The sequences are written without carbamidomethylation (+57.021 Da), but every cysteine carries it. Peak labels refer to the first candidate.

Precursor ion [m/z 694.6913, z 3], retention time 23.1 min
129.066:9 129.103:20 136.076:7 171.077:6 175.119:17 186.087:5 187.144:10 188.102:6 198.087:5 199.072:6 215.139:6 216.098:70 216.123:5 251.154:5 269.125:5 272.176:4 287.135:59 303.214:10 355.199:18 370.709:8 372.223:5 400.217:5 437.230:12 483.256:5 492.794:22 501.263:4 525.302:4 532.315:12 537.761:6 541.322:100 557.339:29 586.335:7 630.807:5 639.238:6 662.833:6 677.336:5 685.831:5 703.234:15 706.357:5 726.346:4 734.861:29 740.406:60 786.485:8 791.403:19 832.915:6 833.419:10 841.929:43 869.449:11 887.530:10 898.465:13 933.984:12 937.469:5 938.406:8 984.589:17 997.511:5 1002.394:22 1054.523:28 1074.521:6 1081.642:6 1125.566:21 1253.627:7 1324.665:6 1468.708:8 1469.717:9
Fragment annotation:
- internal-AG, 129.066
- y1, 175.119
- internal-NA, 186.087
- internal-IT-CO, 187.144
- a2, 188.102
- b2-H2O, 198.087
- b2-NH3, 199.072
- internal-IT, 215.139
- b2, 216.098
- b3-H2O, 269.125
- b3, 287.135
- y2, 303.214
- y7^2, 370.709
- a4, 372.223
- b4, 400.217
- b5-H2O, 483.256
- b5, 501.263
- y5, 586.335
- y13^2, 662.833
- y14^2, 706.357
- y15-NH3^2, 726.346
- y15^2, 734.861
- y7, 740.406
- y16^2, 791.403
- y17-H2O^2, 832.915
- y17-NH3^2, 833.419
- y17^2, 841.929
- y8, 869.449
- y18^2, 898.465
- y19^2, 933.984
- y9, 997.511
- y10, 1054.523
- y11, 1125.566
- y12, 1253.627
- y13, 1324.665
- y15, 1468.708
- y15 isotope, 1469.717
First choice: TNAITLGSAQAGQEPGPGEKR, probability 99%
PTMs: none; Chemical formula: C86H144N28O32; Calculated mass: 2081.0501 Da; Precursor error: +0.9 ppm; Share of listed intensity explained: 60%; Cleavages seen: 16 of 20; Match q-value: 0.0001; Protein match: Ras-related protein Rab-25 (RAB25, P57735); Neutral mass: 2081.052 Da; Order taken from the database: T1-N2, P15-G16, P17-E19

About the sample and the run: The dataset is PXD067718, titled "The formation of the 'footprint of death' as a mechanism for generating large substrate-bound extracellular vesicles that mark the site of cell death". Sample: Homo sapiens. Recorded for this sample: strain: A431; treatment: BH3-mimetic cocktail (ABT-737 plus S63845); dose: 2.5 µM ABT-737, 0.5 µM S63845. Enzyme used for proteolysis: trypsin. Measured on Orbitrap Eclipse (HCD).